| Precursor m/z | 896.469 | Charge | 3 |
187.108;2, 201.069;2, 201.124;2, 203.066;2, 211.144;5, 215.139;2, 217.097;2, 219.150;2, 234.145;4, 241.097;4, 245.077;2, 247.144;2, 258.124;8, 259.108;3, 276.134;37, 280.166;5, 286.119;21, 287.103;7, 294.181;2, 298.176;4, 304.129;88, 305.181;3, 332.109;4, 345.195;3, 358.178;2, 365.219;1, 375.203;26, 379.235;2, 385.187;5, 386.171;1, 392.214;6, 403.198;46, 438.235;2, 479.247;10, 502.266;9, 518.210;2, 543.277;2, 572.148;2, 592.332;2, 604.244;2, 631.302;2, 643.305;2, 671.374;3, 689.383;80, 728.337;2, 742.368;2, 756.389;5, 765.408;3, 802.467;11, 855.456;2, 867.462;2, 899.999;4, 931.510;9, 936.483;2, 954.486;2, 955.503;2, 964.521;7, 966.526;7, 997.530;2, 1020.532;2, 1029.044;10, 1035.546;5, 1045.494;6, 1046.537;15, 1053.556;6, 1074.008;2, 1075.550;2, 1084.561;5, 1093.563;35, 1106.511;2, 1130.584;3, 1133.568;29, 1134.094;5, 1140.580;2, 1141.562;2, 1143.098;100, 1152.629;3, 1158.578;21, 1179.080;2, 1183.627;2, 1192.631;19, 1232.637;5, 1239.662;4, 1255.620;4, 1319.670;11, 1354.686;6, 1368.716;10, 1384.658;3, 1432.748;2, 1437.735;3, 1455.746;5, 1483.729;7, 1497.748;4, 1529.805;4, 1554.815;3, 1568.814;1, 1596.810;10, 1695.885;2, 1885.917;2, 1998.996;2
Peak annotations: y2 +SK 234.145; y3 +A 305.181; y4 +S 392.214; y5 +S 479.247; y6 +L 592.332; y7 +P 689.383; y7^2 345.195; y8 +I 802.467; y9 +E 931.510; y10 +D 1046.537; y11 +S 1133.568; y12 +V 1232.637; y13 +S 1319.670; y14 +I 1432.748; y15 +P 1529.805; y15^2 765.408; y17^2 +RL 899.999; y18^2 +E 964.521; y19^2 +E 1029.044; y20^2 +E 1093.563; y21^2 +V 1143.098; y22^2 +V 1192.631; b2 +(ac)-NF 304.129; b3 +V 403.198; b4 +V 502.266; b5 +E 631.302; b8 +EER 1045.494; b9 +L 1158.578; b10 +P 1255.620; b11 +I 1368.716; b12 +S 1455.746; b13 +V 1554.815; b16 +SDE 1885.917; b17 +I 1998.996; y7-H2O 671.374; y19-NH3^2 1020.532; y20-H2O^2 1084.561; y21-H2O^2 1134.094; y22-H2O^2 1183.627; b2-H2O 286.119; b2-NH3 287.103; b3-H2O 385.187; b3-NH3 386.171; b9-NH3 1141.562; b12-H2O 1437.735; a2 276.134; a3 375.203; a9 1130.584; internal SV 187.108; internal IS 201.124; internal SD 203.066; internal LP 211.144; internal FV-CO 219.150; internal DE 245.077; internal FV 247.144; internal PIS-H2O 280.166; internal PIS 298.176; internal SDE 332.109; internal PLSSAS 543.277
Candidate: (ac)-NFVVEEERLPISVSDEIPLSSASK
Confidence: moderate, 70%

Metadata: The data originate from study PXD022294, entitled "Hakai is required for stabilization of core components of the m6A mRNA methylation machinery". The sample originates from Drosophila melanogaster. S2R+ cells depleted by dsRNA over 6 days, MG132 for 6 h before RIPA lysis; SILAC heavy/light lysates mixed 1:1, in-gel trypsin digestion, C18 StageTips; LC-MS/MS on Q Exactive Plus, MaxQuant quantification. Sample details: strain: S2R+; material: cells; genotype: control knockdown (lacZ dsRNA). Proteolytic enzyme: trypsin. Instrument: Q Exactive Plus, HCD.